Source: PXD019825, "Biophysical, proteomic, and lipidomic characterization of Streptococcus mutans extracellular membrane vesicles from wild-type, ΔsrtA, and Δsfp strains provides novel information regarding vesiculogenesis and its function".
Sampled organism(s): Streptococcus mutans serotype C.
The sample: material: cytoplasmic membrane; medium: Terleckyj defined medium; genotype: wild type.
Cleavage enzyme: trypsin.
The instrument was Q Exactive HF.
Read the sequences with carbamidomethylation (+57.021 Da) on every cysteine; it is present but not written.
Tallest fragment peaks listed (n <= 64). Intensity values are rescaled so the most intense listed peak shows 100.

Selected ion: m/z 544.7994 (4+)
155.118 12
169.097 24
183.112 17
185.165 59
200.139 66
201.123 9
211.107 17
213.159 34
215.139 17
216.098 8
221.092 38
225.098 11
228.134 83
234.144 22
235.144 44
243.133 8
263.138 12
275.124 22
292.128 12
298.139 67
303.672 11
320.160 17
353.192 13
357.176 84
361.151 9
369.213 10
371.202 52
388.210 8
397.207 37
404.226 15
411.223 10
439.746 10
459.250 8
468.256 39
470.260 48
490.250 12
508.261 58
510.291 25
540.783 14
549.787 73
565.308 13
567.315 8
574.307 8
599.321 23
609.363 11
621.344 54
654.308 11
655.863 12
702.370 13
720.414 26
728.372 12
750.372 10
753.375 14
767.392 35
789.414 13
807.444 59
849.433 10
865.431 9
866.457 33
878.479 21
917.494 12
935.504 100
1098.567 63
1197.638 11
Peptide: NLEIPAEVLVYGASVIHHSK
P(correct): 0.99
Close rivals: n/a
PTMs: none
Elemental formula: C99H158N26O29
Calculated mass: 2175.1688 Da
Intensity explained: 91%
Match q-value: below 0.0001
From protein: U32 family peptidase (IGS65_004265, A0AAX1K5F0)
Species: Streptococcus mutans
Precursor neutral mass: 2175.168 Da
Marked peaks: 169.097 -> internal-PA | 185.165 -> internal-VL-CO | 200.139 -> a2 | 211.107 -> b2-NH3 | 213.159 -> internal-VL | 215.139 -> internal-LE-CO | 216.098 -> internal-GAS | 221.092 -> internal-YG | 225.098 -> internal-HS | 228.134 -> b2 | 234.144 -> y2 | 235.144 -> internal-VY-CO | 243.133 -> internal-LE | 263.138 -> internal-VY | 275.124 -> internal-HH | 292.128 -> internal-YGA | 298.139 -> internal-PAE | 320.160 -> internal-VYG | 353.192 -> y3-H2O | 357.176 -> b3 | 371.202 -> y3 | 388.210 -> internal-IHH | 397.207 -> internal-PAEV | 404.226 -> y7 2+ | 411.223 -> internal-EIPA | 439.746 -> y8 2+ | 459.250 -> y9-H2O 2+ | 468.256 -> y9 2+ | 470.260 -> b4 | 490.250 -> y4-H2O | 508.261 -> y4 | 510.291 -> internal-PAEVL | 540.783 -> y10-H2O 2+ | 549.787 -> y10 2+ | 567.315 -> b5 | 599.321 -> y11 2+ | 609.363 -> internal-PAEVLV | 621.344 -> y5 | 655.863 -> y12 2+ | 720.414 -> y6 | 750.372 -> b7-NH3 | 767.392 -> b7 | 807.444 -> y7 | 849.433 -> b8-NH3 | 866.457 -> b8 | 878.479 -> y8 | 917.494 -> y9-H2O | 935.504 -> y9 | 1098.567 -> y10 | 1197.638 -> y11